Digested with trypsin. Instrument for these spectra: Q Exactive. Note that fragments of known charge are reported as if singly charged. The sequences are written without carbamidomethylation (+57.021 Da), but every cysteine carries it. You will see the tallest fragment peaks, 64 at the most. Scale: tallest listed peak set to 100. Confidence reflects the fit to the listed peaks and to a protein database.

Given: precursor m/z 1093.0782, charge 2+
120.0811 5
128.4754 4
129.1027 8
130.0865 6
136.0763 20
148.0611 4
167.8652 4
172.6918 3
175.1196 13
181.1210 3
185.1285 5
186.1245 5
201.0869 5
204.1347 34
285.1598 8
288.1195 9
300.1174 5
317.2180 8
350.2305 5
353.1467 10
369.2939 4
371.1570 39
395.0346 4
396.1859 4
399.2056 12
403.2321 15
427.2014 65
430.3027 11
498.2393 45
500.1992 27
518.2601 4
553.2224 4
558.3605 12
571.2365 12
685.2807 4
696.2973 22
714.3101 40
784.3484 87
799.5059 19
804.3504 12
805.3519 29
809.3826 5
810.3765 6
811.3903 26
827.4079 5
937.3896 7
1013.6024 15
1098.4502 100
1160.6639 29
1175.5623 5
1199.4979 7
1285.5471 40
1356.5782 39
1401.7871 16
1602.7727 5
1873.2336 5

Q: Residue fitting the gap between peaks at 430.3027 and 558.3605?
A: The separation is 128.0578, consistent with glutamine (Q) at residue mass 128.0586.

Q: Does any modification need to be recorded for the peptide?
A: Yes. Modification entry: cyclisation to pyroglutamate on the N-terminus.

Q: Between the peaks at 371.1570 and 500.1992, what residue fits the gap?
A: The gap amounts to 129.0422; the matching residue is glutamate (E) at residue mass 129.0426.

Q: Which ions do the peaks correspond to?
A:
120.0811,F immonium
129.1027,y1-H2O
130.0865,y1-NH3
186.1245,y2-H2O
204.1347,y2
288.1195,int SAE
300.1174,b3
317.2180,y3
353.1467,b4-H2O
371.1570,b4
430.3027,y4
500.1992,b5
553.2224,b6-H2O
558.3605,y5
571.2365,b6
685.2807,b7
784.3484,b8
799.5059,y8
1013.6024,y10
1160.6639,y11

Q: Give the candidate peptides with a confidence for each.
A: (-17.03)-QTSAEANVLQFDVGAIQLLGK, 0.99

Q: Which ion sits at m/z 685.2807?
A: m/z 685.2807 is identified as b7, representing the first 7 residues (QTSAEAN), charge 1+.

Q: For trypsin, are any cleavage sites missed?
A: There are none.